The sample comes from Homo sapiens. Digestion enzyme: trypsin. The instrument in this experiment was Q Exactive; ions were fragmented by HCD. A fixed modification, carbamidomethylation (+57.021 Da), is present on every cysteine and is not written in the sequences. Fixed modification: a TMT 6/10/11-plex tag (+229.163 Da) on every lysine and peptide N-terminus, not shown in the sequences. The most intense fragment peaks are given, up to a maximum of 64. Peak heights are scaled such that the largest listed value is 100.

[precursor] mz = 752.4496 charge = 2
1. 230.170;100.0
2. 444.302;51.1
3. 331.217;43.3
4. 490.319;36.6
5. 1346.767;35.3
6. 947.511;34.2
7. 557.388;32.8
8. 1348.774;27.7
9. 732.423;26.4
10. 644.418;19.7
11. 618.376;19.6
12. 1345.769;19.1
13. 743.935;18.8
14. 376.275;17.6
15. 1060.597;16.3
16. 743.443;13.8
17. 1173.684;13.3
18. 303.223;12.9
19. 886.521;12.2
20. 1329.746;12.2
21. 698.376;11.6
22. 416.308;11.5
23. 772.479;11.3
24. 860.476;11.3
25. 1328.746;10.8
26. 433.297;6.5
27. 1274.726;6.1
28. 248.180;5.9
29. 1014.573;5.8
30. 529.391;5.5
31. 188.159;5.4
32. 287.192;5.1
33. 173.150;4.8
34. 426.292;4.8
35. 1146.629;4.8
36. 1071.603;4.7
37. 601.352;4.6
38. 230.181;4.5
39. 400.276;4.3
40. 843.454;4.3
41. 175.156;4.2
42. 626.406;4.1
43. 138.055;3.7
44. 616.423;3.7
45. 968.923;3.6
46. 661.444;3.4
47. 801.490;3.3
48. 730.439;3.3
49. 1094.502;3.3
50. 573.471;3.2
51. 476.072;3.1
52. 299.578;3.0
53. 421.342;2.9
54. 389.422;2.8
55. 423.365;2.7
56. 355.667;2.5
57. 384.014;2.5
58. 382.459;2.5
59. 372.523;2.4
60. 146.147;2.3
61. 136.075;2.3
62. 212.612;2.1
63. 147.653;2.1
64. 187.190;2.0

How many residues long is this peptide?
10 residues in total.

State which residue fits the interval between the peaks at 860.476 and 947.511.
The step is 87.035; serine (S) has residue mass 87.032 and matches it.

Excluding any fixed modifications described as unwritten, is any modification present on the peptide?
None.

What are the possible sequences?
TLLSQNQGGK
Confidence: near certain
Competing matches: none in contention

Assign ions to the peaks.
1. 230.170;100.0 cleaved tag
2. 444.302;51.1 b2
3. 331.217;43.3 b1
4. 490.319;36.6 y3
5. 1346.767;35.3 n/a
6. 947.511;34.2 y7
7. 557.388;32.8 b3
8. 1348.774;27.7 n/a
9. 732.423;26.4 y5
10. 644.418;19.7 b4
11. 618.376;19.6 y4
12. 1345.769;19.1 n/a
13. 743.935;18.8 parent-NH3++
14. 376.275;17.6 y1
15. 1060.597;16.3 y8
16. 743.443;13.8 parent-H2O++
17. 1173.684;13.3 y9
18. 303.223;12.9 a1
19. 886.521;12.2 b6
20. 1329.746;12.2 n/a
21. 698.376;11.6 n/a
22. 416.308;11.5 a2
23. 772.479;11.3 b5
24. 860.476;11.3 y6
25. 1328.746;10.8 n/a
26. 433.297;6.5 y2
27. 1274.726;6.1 n/a
28. 248.180;5.9 n/a
29. 1014.573;5.8 b7
30. 529.391;5.5 a3
31. 188.159;5.4 n/a
32. 287.192;5.1 n/a
33. 173.150;4.8 n/a
34. 426.292;4.8 b2-H2O
35. 1146.629;4.8 n/a
36. 1071.603;4.7 b8
37. 601.352;4.6 y4-NH3
38. 230.181;4.5 n/a
39. 400.276;4.3 n/a
40. 843.454;4.3 y6-NH3
41. 175.156;4.2 n/a
42. 626.406;4.1 b4-H2O
43. 138.055;3.7 n/a
44. 616.423;3.7 a4
45. 968.923;3.6 n/a
46. 661.444;3.4 n/a
47. 801.490;3.3 n/a
48. 730.439;3.3 n/a
49. 1094.502;3.3 n/a
50. 573.471;3.2 n/a
51. 476.072;3.1 n/a
52. 299.578;3.0 n/a
53. 421.342;2.9 n/a
54. 389.422;2.8 n/a
55. 423.365;2.7 n/a
56. 355.667;2.5 n/a
57. 384.014;2.5 n/a
58. 382.459;2.5 n/a
59. 372.523;2.4 n/a
60. 146.147;2.3 n/a
61. 136.075;2.3 n/a
62. 212.612;2.1 n/a
63. 147.653;2.1 n/a
64. 187.190;2.0 n/a

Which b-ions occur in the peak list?
b1, b2, b3, b4, b5, b6, b7 and b8.

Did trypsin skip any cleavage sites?
No.

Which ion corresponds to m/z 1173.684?
The ion y9 gives the peak at m/z 1173.684; it corresponds to the last 9 residues (LLSQNQGGK), charge 1+.

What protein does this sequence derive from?
Glutathione S-transferase P (GSTP1, P09211), residues 132 to 141.